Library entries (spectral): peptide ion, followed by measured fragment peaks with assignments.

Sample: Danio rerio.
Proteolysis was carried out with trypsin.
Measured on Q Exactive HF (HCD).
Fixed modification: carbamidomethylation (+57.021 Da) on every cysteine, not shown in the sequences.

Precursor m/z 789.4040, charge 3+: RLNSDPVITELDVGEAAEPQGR
(110.072 m/z, 100)
(120.082 m/z, 426)
(129.103 m/z, 230)
(130.087 m/z, 106)
(130.423 m/z, 95)
(136.076 m/z, 199)
(147.113 m/z, 207)
(147.445 m/z, 95)
(175.120 m/z, 151) [y1]
(228.135 m/z, 161) [int. LN]
(231.098 m/z, 207) [int. TE]
(255.078 m/z, 558)
(272.104 m/z, 284)
(272.137 m/z, 98)
(301.440 m/z, 224)
(302.116 m/z, 95)
(319.198 m/z, 157)
(320.084 m/z, 99)
(365.220 m/z, 130)
(397.754 m/z, 94)
(448.195 m/z, 93)
(457.253 m/z, 975) [y4]
(459.207 m/z, 237) [int. TELD]
(489.775 m/z, 292) [b9-H2O²⁺]
(498.774 m/z, 153) [b9²⁺]
(519.316 m/z, 170)
(550.806 m/z, 127)
(554.299 m/z, 175) [b10-H2O²⁺]
(586.295 m/z, 644) [b5]
(616.321 m/z, 97)
(648.357 m/z, 220)
(657.337 m/z, 394) [y6]
(677.351 m/z, 155) [b12²⁺]
(683.323 m/z, 145)
(714.687 m/z, 106)
(728.369 m/z, 346) [y7]
(772.367 m/z, 197)
(780.390 m/z, 220)
(782.417 m/z, 487) [b7]
(840.402 m/z, 113)
(857.409 m/z, 219) [y8]
(890.473 m/z, 177)
(895.500 m/z, 732) [b8]
(896.515 m/z, 216)
(914.433 m/z, 999) [y9]
(944.456 m/z, 162)
(972.215 m/z, 134)
(978.533 m/z, 149) [b9-H2O]
(996.543 m/z, 165) [b9]
(1005.475 m/z, 240)
(1013.506 m/z, 228) [y10]
(1125.583 m/z, 358) [b10]
(1128.537 m/z, 229) [y11]
(1149.565 m/z, 145)
(1152.546 m/z, 309)
(1209.580 m/z, 629)
(1213.595 m/z, 128)
(1308.645 m/z, 309)
(1353.699 m/z, 302) [b12]
P(correct): 0.99

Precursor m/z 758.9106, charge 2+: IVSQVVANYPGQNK
(120.082 m/z, 384)
(127.953 m/z, 205)
(129.102 m/z, 468) [y1-H2O]
(131.516 m/z, 288)
(136.076 m/z, 456) [Y immonium]
(140.744 m/z, 215)
(147.113 m/z, 351) [y1]
(171.113 m/z, 264)
(185.092 m/z, 999)
(185.165 m/z, 592) [a2]
(213.159 m/z, 223) [b2]
(216.098 m/z, 393)
(226.119 m/z, 346)
(301.421 m/z, 452)
(301.457 m/z, 325)
(315.167 m/z, 619) [int. VSQ]
(414.232 m/z, 371) [int. VSQV]
(452.216 m/z, 587)
(537.266 m/z, 451)
(543.290 m/z, 898) [y5]
(563.806 m/z, 375)
(619.022 m/z, 221)
(682.296 m/z, 263)
(683.722 m/z, 364)
(704.372 m/z, 302)
(704.874 m/z, 437)
(730.351 m/z, 295)
(785.516 m/z, 248)
(820.393 m/z, 350) [y7]
(891.427 m/z, 862) [y8]
(990.500 m/z, 861) [y9]
(1073.532 m/z, 534)
(1089.560 m/z, 328) [y10]
(1126.597 m/z, 361)
(1304.670 m/z, 474) [y12]
P(correct): 0.99